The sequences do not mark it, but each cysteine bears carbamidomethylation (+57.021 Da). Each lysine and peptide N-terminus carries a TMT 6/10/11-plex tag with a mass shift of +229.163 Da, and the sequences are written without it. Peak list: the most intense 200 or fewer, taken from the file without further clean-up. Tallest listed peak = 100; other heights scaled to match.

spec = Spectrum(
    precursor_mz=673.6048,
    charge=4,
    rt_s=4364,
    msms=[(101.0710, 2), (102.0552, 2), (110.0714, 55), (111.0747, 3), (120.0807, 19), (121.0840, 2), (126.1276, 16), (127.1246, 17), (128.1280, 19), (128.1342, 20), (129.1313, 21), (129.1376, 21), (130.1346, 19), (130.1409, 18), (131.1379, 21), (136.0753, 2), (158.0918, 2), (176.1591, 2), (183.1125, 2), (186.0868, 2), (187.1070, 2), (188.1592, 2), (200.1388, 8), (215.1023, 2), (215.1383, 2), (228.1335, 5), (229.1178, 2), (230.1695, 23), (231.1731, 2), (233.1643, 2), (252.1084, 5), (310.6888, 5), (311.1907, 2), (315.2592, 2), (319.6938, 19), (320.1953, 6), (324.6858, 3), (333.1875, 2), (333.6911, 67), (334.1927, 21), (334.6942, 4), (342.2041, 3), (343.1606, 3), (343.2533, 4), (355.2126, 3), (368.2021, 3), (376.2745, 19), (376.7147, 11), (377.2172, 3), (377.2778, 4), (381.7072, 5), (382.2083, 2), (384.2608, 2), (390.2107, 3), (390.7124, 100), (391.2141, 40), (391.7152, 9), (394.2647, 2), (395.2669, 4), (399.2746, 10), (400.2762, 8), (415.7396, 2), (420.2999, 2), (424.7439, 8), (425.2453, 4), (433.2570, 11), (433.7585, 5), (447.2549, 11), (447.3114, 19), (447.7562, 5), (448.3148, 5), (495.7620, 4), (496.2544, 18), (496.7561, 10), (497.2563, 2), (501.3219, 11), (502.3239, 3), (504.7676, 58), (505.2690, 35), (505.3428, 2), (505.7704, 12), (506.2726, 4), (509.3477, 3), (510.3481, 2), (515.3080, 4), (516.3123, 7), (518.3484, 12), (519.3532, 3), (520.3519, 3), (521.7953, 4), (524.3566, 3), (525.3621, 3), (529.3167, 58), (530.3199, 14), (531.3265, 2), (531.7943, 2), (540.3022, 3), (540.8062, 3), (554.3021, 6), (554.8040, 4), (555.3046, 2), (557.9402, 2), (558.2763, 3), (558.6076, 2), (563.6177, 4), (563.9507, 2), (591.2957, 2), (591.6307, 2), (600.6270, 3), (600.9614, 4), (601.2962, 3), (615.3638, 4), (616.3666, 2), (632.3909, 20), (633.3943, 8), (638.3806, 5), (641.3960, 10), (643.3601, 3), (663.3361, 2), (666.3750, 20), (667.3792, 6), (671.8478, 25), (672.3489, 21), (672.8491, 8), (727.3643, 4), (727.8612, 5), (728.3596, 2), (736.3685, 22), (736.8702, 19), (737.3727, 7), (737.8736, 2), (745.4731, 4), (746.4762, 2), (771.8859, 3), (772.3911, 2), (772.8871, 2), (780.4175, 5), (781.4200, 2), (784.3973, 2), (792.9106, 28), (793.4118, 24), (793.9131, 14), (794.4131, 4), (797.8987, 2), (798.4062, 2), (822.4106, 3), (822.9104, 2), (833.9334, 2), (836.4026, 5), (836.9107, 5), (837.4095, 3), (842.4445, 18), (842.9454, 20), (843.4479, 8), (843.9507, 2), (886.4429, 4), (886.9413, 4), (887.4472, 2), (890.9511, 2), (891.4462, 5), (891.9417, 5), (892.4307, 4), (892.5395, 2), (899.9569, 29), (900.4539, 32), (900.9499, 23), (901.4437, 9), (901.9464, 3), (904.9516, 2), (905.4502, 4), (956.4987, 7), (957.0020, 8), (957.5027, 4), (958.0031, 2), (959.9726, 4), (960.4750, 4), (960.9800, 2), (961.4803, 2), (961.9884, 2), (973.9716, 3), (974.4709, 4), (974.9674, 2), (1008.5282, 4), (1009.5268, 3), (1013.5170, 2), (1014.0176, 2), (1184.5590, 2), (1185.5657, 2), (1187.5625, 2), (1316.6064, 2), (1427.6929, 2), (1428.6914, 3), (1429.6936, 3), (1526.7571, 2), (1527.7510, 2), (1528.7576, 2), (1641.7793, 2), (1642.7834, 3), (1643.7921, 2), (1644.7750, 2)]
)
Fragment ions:
ion	m/z
Imm-Q	101.0710
Imm-E	102.0552
Imm-H	110.0714
Imm-H isotope	111.0747
Imm-F	120.0807
Imm-F isotope	121.0840
reporter ion	126.1276
reporter ion	127.1246
reporter ion	128.1280
reporter ion	128.1342
reporter ion	129.1313
reporter ion	129.1376
reporter ion	130.1346
reporter ion	130.1409
reporter ion	131.1379
internal NA-CO	158.0918
internal NA	186.0868
internal DV-CO	187.1070
internal NI-CO	200.1388
internal DV	215.1023
internal NI	228.1335
internal ID	229.1178
intact tag	230.1695
intact tag isotope	231.1731
internal HN	252.1084
a1	315.2592
b4-H2O++	324.6858
b4++	333.6911
b4++ isotope	334.1927
b4++ 2nd isotope	334.6942
internal VLE	342.2041
internal NID	343.1606
b1	343.2533
y1	376.2745
y1 isotope	377.2778
b5-H2O++	381.7072
b5-H2O++ isotope	382.2083
b5++	390.7124
b5++ isotope	391.2141
b5++ 2nd isotope	391.7152
b6++	447.2549
y2	447.3114
b6++ isotope	447.7562
y2 isotope	448.3148
b7-H2O++	495.7620
b7-NH3++	496.2544
b7-NH3++ isotope	496.7561
b7-NH3++ 2nd isotope	497.2563
a3	501.3219
a3 isotope	502.3239
b7++	504.7676
b7++ isotope	505.2690
b7++ 2nd isotope	505.7704
b7++ 3rd isotope	506.2726
y3	518.3484
y3 isotope	519.3532
b3	529.3167
b3 isotope	530.3199
b3 2nd isotope	531.3265
b8++	554.3021
b8++ isotope	554.8040
b8++ 2nd isotope	555.3046
y4-NH3	615.3638
y4-NH3 isotope	616.3666
y4	632.3909
y4 isotope	633.3943
a4	638.3806
y10-NH3++	663.3361
b4	666.3750
b4 isotope	667.3792
y10++	671.8478
y10++ isotope	672.3489
y10++ 2nd isotope	672.8491
y11-H2O++	727.3643
y11-NH3++	727.8612
y11-NH3++ isotope	728.3596
y11++	736.3685
y11++ isotope	736.8702
y11++ 2nd isotope	737.3727
y11++ 3rd isotope	737.8736
y5	745.4731
y5 isotope	746.4762
b5	780.4175
b5 isotope	781.4200
y12-NH3++	784.3973
y12++	792.9106
y12++ isotope	793.4118
y12++ 2nd isotope	793.9131
y12++ 3rd isotope	794.4131
y13-NH3++	833.9334
b13++	836.4026
b13++ isotope	836.9107
b13++ 2nd isotope	837.4095
y13++	842.4445
y13++ isotope	842.9454
y13++ 2nd isotope	843.4479
y13++ 3rd isotope	843.9507
y14-H2O++	890.9511
y6	892.5395
y14++	899.9569
y14++ isotope	900.4539
y14++ 2nd isotope	900.9499
y14++ 3rd isotope	901.4437
y15++	956.4987
y15++ isotope	957.0020
y15++ 2nd isotope	957.5027
y15++ 3rd isotope	958.0031
b15++	973.9716
b15++ isotope	974.4709
b15++ 2nd isotope	974.9674
b7	1008.5282
b7 isotope	1009.5268
y16++	1013.5170
y16++ isotope	1014.0176
Peptide call: LGEHNIDVLEGNEQFINAAK plus a sodium ion in place of a proton (+21.982 Da), site not determined
Confidence: good, 90%
Protein's organism: Sus scrofa
Precursor neutral mass: 2690.390 Da

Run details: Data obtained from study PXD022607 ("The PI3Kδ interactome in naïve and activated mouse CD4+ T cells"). Organism: Mus musculus. Recorded for this sample: material: CD4+ T cell blasts; extract: streptavidin affinity purification; mixed: p110δ-AviTag vs control pull-down, unstimulated vs TCR-stimulated. The protease here was trypsin. Acquisition details: instrument Q Exactive Plus, fragmentation HCD.